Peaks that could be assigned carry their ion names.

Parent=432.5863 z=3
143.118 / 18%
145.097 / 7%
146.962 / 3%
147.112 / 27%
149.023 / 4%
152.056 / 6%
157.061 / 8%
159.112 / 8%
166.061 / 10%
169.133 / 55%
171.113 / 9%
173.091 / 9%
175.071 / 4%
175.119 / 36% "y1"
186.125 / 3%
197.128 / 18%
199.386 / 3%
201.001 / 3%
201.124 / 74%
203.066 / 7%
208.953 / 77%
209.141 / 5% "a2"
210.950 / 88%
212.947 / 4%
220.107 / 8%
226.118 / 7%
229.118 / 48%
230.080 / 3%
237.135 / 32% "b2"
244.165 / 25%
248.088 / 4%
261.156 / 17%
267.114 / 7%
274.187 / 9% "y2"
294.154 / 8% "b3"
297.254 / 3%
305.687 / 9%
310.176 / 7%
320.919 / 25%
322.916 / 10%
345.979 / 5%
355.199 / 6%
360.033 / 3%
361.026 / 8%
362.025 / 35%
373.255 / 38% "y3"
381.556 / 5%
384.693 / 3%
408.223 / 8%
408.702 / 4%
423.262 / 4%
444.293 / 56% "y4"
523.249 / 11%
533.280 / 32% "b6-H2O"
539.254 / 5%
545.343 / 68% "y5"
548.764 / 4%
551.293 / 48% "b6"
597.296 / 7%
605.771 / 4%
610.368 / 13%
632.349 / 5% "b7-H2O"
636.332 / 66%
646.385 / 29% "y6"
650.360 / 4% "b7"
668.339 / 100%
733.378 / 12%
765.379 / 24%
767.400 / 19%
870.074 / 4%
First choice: VHGLGSVTTAVVR (0.99)
Modified residues: none | Theoretical neutral mass: 1294.7357 Da | Precursor error: +1.0 ppm | Matched intensity: 28% | Backbone bonds with an ion: 9 of 12 | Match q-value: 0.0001 | From protein: tRNA (adenine(58)-N(1))-methyltransferase catalytic subunit TRMT61A (CELE_W02A11.1, G5EGR8) | Measured neutral mass: 1294.737 Da

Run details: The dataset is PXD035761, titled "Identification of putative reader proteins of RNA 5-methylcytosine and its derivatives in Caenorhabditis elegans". The biological material was derived from Caenorhabditis elegans. Sample details: material: whole worm lysate, RNA bait pulldown; time: gravid adult; medium: NGM plates with E. coli HB101. Proteolysis was carried out with trypsin. Data were collected on Q Exactive. Processing: isotope clusters collapsed and converted to charge 1; other peaks left as measured.